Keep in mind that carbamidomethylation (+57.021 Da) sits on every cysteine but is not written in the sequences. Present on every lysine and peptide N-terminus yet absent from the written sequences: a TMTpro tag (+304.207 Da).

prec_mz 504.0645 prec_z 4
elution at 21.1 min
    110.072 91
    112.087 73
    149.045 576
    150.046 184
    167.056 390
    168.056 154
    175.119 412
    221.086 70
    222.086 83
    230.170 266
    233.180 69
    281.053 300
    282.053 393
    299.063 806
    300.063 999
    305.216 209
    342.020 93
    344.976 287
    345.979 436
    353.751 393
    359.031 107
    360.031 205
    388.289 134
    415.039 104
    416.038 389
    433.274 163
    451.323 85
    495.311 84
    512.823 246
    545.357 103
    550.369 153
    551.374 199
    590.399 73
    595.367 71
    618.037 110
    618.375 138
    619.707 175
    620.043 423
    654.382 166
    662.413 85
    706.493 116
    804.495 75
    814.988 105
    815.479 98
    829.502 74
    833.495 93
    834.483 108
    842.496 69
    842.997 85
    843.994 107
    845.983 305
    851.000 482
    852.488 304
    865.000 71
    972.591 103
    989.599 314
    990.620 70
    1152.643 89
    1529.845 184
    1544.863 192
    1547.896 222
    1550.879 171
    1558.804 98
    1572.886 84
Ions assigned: y1 (175.119), y3 (706.493), y3^2 (353.751), y6 (989.599), y6^2 (495.311), y9^2 (804.495), b4^2 (512.823), b7^2 (654.382), y2-17 (590.399), y6-17 (972.591), imm(R-17) (112.087), tag ion (305.216)
Proposed sequence: TEGKPADVKR [very likely]
PTMs: only the fixed ones
Monoisotopic mass: 2012.2200 Da
Mass error: +4.4 ppm
Explained intensity: 17%
Bonds covered: 4 of 9
Protein: Microtubule-associated protein 4 (Map4, P27546)
Protein positions: 812-821
Taxon: Mus musculus
Stretches of unproven order: E2-K4, P5-D7, V8-K9

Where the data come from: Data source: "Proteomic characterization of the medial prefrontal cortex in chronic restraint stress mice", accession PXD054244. Sample from Mus musculus. Sample conditions: material: medial prefrontal cortex. Digested with trypsin. Acquisition was done on Orbitrap Fusion Lumos.